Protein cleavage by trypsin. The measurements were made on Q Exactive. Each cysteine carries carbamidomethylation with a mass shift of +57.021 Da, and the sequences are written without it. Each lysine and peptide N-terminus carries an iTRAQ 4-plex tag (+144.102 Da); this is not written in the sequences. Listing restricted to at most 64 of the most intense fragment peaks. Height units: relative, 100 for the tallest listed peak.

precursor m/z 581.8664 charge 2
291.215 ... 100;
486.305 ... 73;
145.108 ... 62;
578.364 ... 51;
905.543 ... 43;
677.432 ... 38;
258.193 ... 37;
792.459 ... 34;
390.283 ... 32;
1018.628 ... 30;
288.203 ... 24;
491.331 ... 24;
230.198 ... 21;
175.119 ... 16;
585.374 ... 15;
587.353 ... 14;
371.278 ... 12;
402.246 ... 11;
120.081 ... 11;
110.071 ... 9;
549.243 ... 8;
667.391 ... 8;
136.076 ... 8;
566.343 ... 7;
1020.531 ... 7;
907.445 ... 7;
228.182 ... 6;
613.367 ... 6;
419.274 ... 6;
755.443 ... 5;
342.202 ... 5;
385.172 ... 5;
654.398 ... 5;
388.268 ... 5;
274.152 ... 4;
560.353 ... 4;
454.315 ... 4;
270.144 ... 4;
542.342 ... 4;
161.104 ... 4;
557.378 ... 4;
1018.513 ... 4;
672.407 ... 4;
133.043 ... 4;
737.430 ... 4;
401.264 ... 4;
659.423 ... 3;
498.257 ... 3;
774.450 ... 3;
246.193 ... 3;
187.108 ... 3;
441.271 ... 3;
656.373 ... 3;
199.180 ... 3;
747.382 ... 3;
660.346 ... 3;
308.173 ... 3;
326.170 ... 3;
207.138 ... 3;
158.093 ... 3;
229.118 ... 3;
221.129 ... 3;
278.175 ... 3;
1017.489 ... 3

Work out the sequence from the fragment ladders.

The precursor at m/z 581.8664 with charge 2+ has a neutral mass of 1161.718 Da.

For the y series, read from the C-terminus and start from water plus a proton (19.018):
y1 291.215: +272.197 = K(+144.10)
y2 390.283: +99.068 = V
y3 491.331: +101.048 = T
y4 578.364: +87.033 = S
y5 677.432: +99.068 = V
y6 792.459: +115.027 = D
y7 905.543: +113.084 = L/I
The whole peptide (MH+) lies 257.18 above the last y ion, matching L/I with the terminal +144.10

b ions: N-terminus first, starting mass one proton (1.007):
b1 258.193: +257.186 = L/I with the terminal +144.10
b2 371.278: +113.085 = L/I
b3 486.305: +115.027 = D
b4 585.374: +99.069 = V
b5 672.407: +87.033 = S
MH+ - H2O - last b ion: 472.31 = a gap of unknown composition

So the match is IIDVSTVK, and its mass works out to 1161.721 Da. The ladders do not distinguish L from I.

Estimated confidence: 0.99
Fragment matches: 291.215 y_1, 390.283 y_2, 491.331 y_3, 578.364 y_4, 677.432 y_5, 792.459 y_6, 905.543 y_7, 258.193 b_1, 371.278 b_2, 486.305 b_3, 585.374 b_4, 672.407 b_5, 560.353 y_4-H2O, 659.423 y_5-H2O, 774.450 y_6-H2O, 654.398 b_5-H2O, 755.443 b_6-H2O, 230.198 a_1, 557.378 a_4, 187.108 int. VS, 229.118 int. ID, 145.108 cleaved tag